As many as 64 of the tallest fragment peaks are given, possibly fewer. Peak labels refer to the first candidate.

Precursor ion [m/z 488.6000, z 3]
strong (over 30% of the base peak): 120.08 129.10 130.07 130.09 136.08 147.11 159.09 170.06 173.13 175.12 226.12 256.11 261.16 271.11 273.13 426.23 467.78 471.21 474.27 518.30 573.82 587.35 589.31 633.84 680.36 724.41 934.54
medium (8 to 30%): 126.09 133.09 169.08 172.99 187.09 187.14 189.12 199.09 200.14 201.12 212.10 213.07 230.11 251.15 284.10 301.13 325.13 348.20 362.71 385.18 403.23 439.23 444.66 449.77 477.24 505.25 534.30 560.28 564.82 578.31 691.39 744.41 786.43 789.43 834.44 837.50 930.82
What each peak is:
m/z 147.11: y1 +K
m/z 261.16: y2 +N
m/z 403.23: y4 +AA
m/z 474.27: y5 +A
m/z 587.35: y6 +I
m/z 724.41: y7 +H
m/z 362.71: y7++
m/z 934.54: y9 +PL
m/z 467.78: y9++
m/z 518.30: y10++ +T
m/z 301.13: b2 +NW
m/z 129.10: y1-H2O
m/z 130.09: y1-NH3
m/z 573.82: y11-NH3++
m/z 284.10: b2-NH3
m/z 273.13: a2
m/z 212.10: int QT-H2O
m/z 230.11: int QT
m/z 251.15: int LH
m/z 348.20: int PLH
m/z 159.09: imm(W)
Peptide matches:
#1 NWQTPLHIAAANK: 90%
Modifications: none
Calculated monoisotopic mass: 1462.7681 Da
Matched intensity: 50%
Source protein: Serine/threonine-protein phosphatase 6 regulatory ankyrin repeat subunit A (ANKRD28, O15084)
Location: 106-118
Observed mass: 1462.778 Da

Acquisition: Species of origin: Homo sapiens. The protease here was trypsin. Ion dissociation was performed by HCD.